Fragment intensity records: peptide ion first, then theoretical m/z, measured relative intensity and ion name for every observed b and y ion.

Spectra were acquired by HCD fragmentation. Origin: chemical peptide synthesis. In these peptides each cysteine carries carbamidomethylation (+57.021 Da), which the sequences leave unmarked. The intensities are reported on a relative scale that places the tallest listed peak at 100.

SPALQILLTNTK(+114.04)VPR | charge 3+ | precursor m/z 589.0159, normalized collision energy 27
175.119	11	y(1)
185.092	44	b(2)
256.129	67	b(3)
272.172	100	y(2)
307.193	7	y(4)++
357.716	38	y(5)++
369.213	38	b(4)
371.240	74	y(3)
414.738	24	y(6)++
465.262	44	y(7)++
497.272	44	b(5)
521.804	29	y(8)++
578.346	17	y(9)++
610.356	91	b(6)
613.378	80	y(4)
634.888	18	y(10)++
697.904	4	b(12)++
698.917	27	y(11)++
714.426	67	y(5)
723.440	88	b(7)
747.438	7	b(13)++
755.459	18	y(12)++
790.978	19	y(13)++
828.469	85	y(6)
836.524	35	b(8)
929.516	94	y(7)
937.572	9	b(9)
1042.600	43	y(8)
1051.615	5	b(10)
1152.662	4	b(11)
1155.684	16	y(9)
1268.769	5	y(10)

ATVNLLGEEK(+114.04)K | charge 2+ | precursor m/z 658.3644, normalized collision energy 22
147.113	19	y(1)
173.092	9	b(2)
386.203	12	b(4)
389.251	15	y(2)
499.287	25	b(5)
518.293	6	y(3)
522.788	11	y(8)++
572.322	32	y(9)++
612.372	19	b(6)
622.846	5	y(10)++
647.336	16	y(4)
704.357	100	y(5)
817.441	74	y(6)
930.525	18	y(7)
1044.568	34	y(8)
1143.637	7	y(9)
1169.616	9	b(10)

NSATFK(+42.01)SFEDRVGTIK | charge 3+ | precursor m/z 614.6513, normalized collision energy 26
147.113	6	y(1)
202.082	26	b(2)
260.197	1	y(2)
273.119	10	b(3)
337.221	1	y(6)++
374.167	2	b(4)
394.735	2	y(7)++
517.334	1	y(5)
532.790	5	y(9)++
576.306	25	y(10)++
661.359	36	y(11)++
673.436	4	y(6)
734.893	56	y(12)++
785.417	100	y(13)++
788.462	3	y(7)
820.936	96	y(14)++
864.452	23	y(15)++
917.505	1	y(8)
1064.573	3	y(9)
1151.605	6	y(10)
1321.711	1	y(11)

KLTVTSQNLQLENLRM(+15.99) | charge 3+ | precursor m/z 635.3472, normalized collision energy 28
166.053	17	y(1)
242.186	7	b(2)
322.154	15	y(2)
339.666	2	y(5)++
343.234	7	b(3)
379.724	3	b(7)++
396.208	10	y(6)++
435.238	11	y(3)
436.745	30	b(8)++
442.302	22	b(4)
460.237	6	y(7)++
493.287	29	b(9)++
516.779	5	y(8)++
543.350	16	b(5)
549.281	42	y(4)
557.317	8	b(10)++
613.859	7	b(11)++
678.324	79	y(5)
758.441	27	b(7)
791.408	100	y(6)
791.944	2	b(14)++
869.994	6	b(15)++
872.484	71	b(8)
919.467	54	y(7)
985.568	22	b(9)
1032.551	5	y(8)
1113.626	13	b(10)
1146.594	3	y(9)